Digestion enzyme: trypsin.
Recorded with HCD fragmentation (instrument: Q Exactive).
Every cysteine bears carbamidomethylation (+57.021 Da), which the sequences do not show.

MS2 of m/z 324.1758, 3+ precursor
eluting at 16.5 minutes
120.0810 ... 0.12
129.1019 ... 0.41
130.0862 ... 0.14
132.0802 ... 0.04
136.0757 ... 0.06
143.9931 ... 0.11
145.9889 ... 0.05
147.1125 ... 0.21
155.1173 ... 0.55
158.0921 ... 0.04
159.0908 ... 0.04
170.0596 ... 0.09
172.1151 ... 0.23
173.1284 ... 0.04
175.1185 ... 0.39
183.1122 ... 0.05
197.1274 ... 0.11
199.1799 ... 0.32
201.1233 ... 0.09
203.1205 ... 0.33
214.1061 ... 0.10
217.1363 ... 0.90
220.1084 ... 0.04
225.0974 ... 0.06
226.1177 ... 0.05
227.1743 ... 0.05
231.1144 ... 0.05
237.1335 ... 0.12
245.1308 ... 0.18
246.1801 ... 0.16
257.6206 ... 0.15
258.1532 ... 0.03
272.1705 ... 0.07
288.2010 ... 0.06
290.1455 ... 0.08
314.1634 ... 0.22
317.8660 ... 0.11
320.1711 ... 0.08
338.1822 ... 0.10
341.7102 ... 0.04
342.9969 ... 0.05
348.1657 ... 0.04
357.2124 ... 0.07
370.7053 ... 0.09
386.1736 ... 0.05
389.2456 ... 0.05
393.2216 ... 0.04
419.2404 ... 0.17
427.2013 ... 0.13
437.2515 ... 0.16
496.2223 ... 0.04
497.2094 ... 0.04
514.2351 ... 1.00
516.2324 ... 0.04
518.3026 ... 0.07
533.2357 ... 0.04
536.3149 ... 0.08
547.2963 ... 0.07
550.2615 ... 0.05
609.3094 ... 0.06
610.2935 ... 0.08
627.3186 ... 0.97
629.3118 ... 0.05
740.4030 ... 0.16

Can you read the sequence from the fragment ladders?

The uncharged mass of the precursor at m/z 324.1758 (3+) is 969.506 Da.

The y ladder begins at 19.018 (water plus a proton) and is read from the C-terminus:
y1 175.1185: +156.1007 = R
y2 290.1455: +115.0270 = D
y3 427.2013: +137.0558 = H
y4 514.2351: +87.0338 = S
y5 627.3186: +113.0835 = L/I
y6 740.4030: +113.0844 = L/I
Step from the final y ion to the whole peptide (MH+): 230.11 = possibly E + T, or M + V (order not shown)

These steps get as far as <230.11>LLSHDR, leaving the gaps open. L stands for leucine or isoleucine, which have the same mass.

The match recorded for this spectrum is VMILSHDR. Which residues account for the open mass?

- VM: calculated 230.109, observed 230.11
Its calculated mass is 969.507 Da, and the precursor gives 969.506.

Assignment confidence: 99%
What each peak is: y4 = 514.2351 | y5 = 627.3186 | internal MI-CO = 217.1363 | y1 = 175.1185 | a2 = 203.1205 | internal IL-CO = 199.1799 | y5++ = 314.1634 | internal MI = 245.1308 | y6 = 740.4030 | y4++ = 257.6206 | y3 = 427.2013 | y3++ = 214.1061 | internal LSH = 338.1822 | internal LS = 201.1233 | y6++ = 370.7053 | y2 = 290.1455 | y5-NH3 = 610.2935 | internal LSH-H2O = 320.1711 | y5-H2O = 609.3094 | internal SH = 225.0974 | internal IL = 227.1743 | internal LS-H2O = 183.1122 | b2 = 231.1144 | y4-NH3 = 497.2094 | internal LS-CO = 173.1284 | y4-H2O = 496.2223 | y1-NH3 = 158.0921